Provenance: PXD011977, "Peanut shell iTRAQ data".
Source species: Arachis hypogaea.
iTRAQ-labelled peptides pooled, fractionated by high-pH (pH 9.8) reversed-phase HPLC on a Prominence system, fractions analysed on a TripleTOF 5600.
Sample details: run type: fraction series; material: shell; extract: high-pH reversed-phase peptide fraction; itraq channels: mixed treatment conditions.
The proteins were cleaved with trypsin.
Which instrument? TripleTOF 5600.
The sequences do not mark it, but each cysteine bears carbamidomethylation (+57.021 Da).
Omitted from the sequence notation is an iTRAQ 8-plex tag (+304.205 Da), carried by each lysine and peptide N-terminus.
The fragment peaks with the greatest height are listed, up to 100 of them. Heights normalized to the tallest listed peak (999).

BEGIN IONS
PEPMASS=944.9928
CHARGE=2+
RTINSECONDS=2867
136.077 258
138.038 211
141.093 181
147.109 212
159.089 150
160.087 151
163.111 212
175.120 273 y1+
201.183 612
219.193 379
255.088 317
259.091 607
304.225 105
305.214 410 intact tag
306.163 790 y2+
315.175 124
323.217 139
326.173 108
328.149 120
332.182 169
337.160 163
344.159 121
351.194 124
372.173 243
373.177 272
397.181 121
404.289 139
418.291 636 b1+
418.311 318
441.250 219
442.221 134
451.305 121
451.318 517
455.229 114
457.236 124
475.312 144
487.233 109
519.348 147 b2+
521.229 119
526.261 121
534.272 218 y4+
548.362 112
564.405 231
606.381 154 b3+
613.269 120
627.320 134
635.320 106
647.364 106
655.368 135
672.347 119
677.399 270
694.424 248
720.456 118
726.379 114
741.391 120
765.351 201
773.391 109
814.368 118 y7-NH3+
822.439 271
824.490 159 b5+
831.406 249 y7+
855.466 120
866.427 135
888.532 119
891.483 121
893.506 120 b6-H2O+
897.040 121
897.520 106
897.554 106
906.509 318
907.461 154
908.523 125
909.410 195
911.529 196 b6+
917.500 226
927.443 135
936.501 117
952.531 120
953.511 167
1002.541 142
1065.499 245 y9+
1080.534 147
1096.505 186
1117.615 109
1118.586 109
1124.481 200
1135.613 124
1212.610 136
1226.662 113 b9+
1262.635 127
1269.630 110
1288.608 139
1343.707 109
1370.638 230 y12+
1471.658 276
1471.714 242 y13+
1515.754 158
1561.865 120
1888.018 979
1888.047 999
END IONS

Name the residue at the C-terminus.
R = arginine.

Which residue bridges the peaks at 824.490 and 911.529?
The two peaks differ by 87.039; this matches serine (S), residue mass 87.032.

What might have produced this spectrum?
{"ITSAFSFPAELDMR": 0.99}

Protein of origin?
Ubiquitin carboxyl-terminal hydrolase 26 (Ahy_A06g030331, A0A445CW32), residues 397 to 410; number of other genes with the same peptide: 1.